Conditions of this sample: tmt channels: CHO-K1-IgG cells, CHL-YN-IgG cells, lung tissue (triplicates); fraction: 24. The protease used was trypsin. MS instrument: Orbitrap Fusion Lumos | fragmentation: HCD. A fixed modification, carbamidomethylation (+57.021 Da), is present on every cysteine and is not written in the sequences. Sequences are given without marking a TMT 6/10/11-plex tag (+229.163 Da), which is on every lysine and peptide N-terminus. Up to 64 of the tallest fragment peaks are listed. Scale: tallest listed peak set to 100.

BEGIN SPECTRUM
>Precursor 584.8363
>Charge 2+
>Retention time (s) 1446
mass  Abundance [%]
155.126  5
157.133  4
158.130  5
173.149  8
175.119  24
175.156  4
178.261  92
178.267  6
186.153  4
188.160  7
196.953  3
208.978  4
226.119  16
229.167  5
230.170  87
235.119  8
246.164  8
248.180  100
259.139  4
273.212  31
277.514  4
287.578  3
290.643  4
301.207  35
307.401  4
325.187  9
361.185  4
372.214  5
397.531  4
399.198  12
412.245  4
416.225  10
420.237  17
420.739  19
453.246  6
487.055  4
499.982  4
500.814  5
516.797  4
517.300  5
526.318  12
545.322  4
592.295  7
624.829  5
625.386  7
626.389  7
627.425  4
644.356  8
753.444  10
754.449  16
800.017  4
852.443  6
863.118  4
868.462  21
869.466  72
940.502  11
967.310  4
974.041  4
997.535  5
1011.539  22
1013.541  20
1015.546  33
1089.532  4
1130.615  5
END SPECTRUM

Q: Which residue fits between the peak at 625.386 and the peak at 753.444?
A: Taking the difference yields 128.058, in agreement with glutamine (Q), residue mass 128.059.

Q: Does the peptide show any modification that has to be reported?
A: No, none to report.

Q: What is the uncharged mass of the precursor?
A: From (m/z − 1.00728) × 2 we get 1167.658 Da.

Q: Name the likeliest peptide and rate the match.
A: {"APQVQPSGR": 0.95}

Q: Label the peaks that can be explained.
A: y1 = 175.12 | tag ion = 230.17 | a1 = 273.21 | b1 = 301.21 | y4-NH3 = 399.20 | y4 = 416.23 | b3 = 526.32 | b4 = 625.39 | b5 = 753.44 | y8 = 868.46

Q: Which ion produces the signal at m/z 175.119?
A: The ion observed at m/z 175.119 is y1. It represents the last residue (R), charge 1+.

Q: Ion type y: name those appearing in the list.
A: y1, y4 and y8.

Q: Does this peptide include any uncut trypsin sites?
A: Count: 0.

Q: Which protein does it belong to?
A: LOW QUALITY PROTEIN: protein FAM8A1 isoform X2 (Fam8a1, A0A9J7GUV8), residues 220 to 228; it is shared, with other genes numbering 1.